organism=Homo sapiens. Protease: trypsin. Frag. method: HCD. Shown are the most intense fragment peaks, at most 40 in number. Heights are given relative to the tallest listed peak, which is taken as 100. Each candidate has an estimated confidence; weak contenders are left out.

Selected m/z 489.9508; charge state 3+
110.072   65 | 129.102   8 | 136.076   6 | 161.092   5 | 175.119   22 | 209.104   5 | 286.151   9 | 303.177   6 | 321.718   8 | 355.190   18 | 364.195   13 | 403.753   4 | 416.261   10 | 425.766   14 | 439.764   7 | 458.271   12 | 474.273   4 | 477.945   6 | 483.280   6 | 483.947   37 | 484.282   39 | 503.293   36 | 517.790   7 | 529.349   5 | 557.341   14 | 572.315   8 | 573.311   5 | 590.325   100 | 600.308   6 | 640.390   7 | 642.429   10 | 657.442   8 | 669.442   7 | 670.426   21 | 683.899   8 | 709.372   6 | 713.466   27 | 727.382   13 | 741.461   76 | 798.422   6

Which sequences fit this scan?
TSLRVIAHSSIQR
Conf.: high
Alternatives: nothing close

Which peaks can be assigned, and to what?
110.07 is H immonium, 161.09 is a(2), 175.12 is y(1), 209.10 is internal AH, 286.15 is y(2)-NH3, 303.18 is y(2), 355.19 is y(6)-H2O(2+), 364.20 is y(6)(2+), 416.26 is y(3), 439.76 is b(8)(2+), 458.27 is b(4), 474.27 is b(9)-H2O(2+), 483.28 is b(9)(2+), 483.95 is p-H2O(3+), 484.28 is p-H2O(3+) M+1, 503.29 is y(4), 517.79 is b(10)-H2O(2+), 529.35 is a(5), 557.34 is b(5), 572.32 is y(5)-H2O, 590.33 is y(5), 642.43 is a(6), 670.43 is b(6), 683.90 is y(12)(2+), 709.37 is y(6)-H2O, 713.47 is a(7), 727.38 is y(6), 741.46 is b(7), 798.42 is y(7)

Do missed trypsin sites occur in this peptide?
n = 1; after R4.

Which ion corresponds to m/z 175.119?
The signal at m/z 175.119 is annotated y(1): the last residue (R), charge 1+.

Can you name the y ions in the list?
y1, y2, y3, y4, y5, y6, y7 and y12.